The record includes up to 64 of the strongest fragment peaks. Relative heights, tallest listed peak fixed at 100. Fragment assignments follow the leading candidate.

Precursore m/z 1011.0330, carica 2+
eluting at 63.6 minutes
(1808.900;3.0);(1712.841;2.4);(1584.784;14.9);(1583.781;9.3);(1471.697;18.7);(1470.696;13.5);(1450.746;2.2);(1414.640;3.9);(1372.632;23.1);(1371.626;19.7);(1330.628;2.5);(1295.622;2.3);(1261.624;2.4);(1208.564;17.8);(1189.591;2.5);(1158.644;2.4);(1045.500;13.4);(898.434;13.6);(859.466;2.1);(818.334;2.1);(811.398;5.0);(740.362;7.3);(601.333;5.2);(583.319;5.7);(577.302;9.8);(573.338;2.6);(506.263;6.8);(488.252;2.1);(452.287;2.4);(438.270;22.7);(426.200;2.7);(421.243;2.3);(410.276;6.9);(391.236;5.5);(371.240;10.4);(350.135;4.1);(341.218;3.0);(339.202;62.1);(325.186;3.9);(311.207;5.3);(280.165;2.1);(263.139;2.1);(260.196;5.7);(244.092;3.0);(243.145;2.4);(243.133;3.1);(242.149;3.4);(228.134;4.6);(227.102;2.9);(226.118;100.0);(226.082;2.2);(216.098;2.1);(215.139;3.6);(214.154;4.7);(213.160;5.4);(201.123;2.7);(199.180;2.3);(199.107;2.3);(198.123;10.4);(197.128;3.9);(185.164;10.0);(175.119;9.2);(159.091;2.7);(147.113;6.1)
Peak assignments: int PQI 339.202 | y11 isotope 1372.632 | b4 438.270 | y11 1371.626 | y12 isotope 1471.697 | y10 1208.564 | y13 isotope 1584.784 | y8 898.434 | y12 1470.696 | y9 1045.500 | a2 185.164 | y5 577.302 | y13 1583.781 | y6 740.362 | a4 410.276 | y4 506.263 | y1 147.113 | y2 260.196 | y3 391.236 | b2 213.160 | int PQIVY 601.333 | y7 811.398 | int YAD 350.135 | int VPQ 325.186 | int QIV 341.218 | y15 1808.900 | int VYY 426.200 | b4-17 421.243 | y4-18 488.252
Candidate: LVPQIVYYFSAYADMLK
Conf.: 90%
Alternatives: none
Chemical formula: C98H145N19O25S | Theoretical neutral mass: 2020.0380 Da | Error: +6.7 ppm | Explained intensity: 59% | Protein: Threonine synthase (Cthe_1381, A3DF84) | Protein positions: 235-251 | Neutral mass: 2020.051 Da | Order not shown by the fragments: L1-V2, P3-Q4

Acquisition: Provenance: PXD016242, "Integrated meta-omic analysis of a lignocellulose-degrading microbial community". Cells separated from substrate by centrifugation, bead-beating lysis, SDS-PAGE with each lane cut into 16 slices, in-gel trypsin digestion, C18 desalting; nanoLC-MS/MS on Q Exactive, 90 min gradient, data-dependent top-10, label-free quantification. Sample conditions: organism: SEM1b microbial consortium (Ruminiclostridium thermocellum, Coprothermobacter proteolyticus, Methanothermobacter thermautotrophicus and others); material: cells from culture; medium: spruce cellulose medium; time: 18 h. The proteins had been digested by trypsin. Instrument: Q Exactive, HCD.